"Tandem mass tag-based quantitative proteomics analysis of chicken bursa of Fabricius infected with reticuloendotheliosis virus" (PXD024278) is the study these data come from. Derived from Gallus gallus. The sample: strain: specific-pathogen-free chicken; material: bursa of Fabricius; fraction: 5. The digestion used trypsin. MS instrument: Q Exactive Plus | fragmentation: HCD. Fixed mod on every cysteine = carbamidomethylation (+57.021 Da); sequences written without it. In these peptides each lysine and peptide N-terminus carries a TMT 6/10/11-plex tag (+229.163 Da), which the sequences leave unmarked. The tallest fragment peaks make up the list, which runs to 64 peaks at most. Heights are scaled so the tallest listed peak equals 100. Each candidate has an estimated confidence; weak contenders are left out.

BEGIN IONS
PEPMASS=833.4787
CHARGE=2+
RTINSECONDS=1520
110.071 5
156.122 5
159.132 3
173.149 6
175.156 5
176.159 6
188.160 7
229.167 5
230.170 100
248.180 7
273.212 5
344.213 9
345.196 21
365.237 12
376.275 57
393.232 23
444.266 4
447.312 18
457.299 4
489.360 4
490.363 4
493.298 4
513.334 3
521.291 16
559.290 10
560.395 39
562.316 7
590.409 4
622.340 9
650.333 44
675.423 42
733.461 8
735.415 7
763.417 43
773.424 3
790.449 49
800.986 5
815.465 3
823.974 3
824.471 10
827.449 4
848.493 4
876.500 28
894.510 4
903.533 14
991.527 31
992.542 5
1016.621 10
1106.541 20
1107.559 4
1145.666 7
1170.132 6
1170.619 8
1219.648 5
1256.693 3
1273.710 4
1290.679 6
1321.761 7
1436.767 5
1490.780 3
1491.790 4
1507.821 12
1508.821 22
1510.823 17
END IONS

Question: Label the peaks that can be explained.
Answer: {"230.17": "tag ion", "365.24": "a(1)", "376.28": "y(1)", "393.23": "b(1)", "447.31": "y(2)", "493.30": "a(2)", "521.29": "b(2)", "560.40": "y(3)", "622.34": "a(3)", "650.33": "b(3)", "675.42": "y(4)", "763.42": "b(4)", "773.42": "y(5)-17", "790.45": "y(5)", "824.47": "p-18^2", "876.50": "b(5)", "903.53": "y(6)", "991.53": "b(6)", "1016.62": "y(7)", "1145.67": "y(8)", "1219.65": "b(8)", "1256.69": "y(9)-17", "1273.71": "y(9)", "1290.68": "b(9)"}

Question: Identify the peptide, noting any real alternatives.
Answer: YQELIN(deam)DIAK
Match confidence: confident